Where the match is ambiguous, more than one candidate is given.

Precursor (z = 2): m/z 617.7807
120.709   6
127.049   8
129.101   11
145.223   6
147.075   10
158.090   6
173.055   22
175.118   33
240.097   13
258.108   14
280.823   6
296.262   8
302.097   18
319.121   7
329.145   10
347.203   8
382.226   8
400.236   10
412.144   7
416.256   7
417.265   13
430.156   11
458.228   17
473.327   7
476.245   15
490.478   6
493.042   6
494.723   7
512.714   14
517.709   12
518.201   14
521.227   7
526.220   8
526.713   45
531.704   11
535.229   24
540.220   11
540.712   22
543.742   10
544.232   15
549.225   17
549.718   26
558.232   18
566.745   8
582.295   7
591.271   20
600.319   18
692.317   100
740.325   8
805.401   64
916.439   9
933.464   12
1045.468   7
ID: GDEQITDETAR 0.99
PTMs: none | Molecular formula: C48H79N15O23 | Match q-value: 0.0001 | Source protein: Adr-2-binding protein 1 (adbp-1, G5EDW1) | Residues: 61-71 | Measured neutral mass: 1233.547 Da
Labelled peaks: {"y6": 692.317, "y7": 805.401, "y1": 175.118, "b2": 173.055, "y5": 591.271, "b3": 302.097, "y4-H2O": 458.228, "y4": 476.245, "int EQ": 258.108, "int EQ-H2O": 240.097, "y8": 933.464, "b4": 430.156, "y8-NH3": 916.439, "y3": 347.203, "y9-NH3": 1045.468, "b4-H2O": 412.144, "y1-NH3": 158.090}

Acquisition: Sample from Caenorhabditis elegans. Experimental condition: material: embryos; treatment: heat stress (26 °C); extract: GFP-Trap immunoprecipitation. Enzyme: trypsin. The mass spectrometer used was Orbitrap Exploris 480, with HCD as the fragmentation method.